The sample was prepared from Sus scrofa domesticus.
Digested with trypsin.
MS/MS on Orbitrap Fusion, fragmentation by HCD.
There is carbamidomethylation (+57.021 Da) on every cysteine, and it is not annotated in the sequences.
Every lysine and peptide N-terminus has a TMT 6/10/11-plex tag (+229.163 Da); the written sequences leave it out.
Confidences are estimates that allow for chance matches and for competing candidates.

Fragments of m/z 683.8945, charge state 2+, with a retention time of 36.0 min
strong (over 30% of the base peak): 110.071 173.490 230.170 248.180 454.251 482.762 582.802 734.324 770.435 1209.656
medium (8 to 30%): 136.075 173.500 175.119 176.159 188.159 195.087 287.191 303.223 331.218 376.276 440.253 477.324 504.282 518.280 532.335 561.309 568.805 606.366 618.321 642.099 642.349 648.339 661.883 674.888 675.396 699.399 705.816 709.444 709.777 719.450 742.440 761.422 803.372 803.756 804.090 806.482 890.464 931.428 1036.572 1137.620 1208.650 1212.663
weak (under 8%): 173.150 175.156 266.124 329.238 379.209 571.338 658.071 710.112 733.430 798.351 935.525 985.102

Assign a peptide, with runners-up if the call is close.
* TTESIETK | 0.99

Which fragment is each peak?
230.170 intact tag, 303.223 a1, 331.218 b1, 376.276 y1, 477.324 y2, 561.309 b3, 606.366 y3, 648.339 b4, 674.888 prec-H2O++, 675.396 prec-H2O++ isotope, 719.450 y4, 733.430 a5, 761.422 b5, 806.482 y5, 890.464 b6, 935.525 y6, 1036.572 y7

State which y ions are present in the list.
y1, y2, y3, y4, y5, y6 and y7.

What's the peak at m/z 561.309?
Identity of m/z 561.309: b3 - the first 3 residues (TTE), charge 1+.

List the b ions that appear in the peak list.
b1, b3, b4, b5 and b6.

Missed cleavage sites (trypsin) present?
The peptide contains none.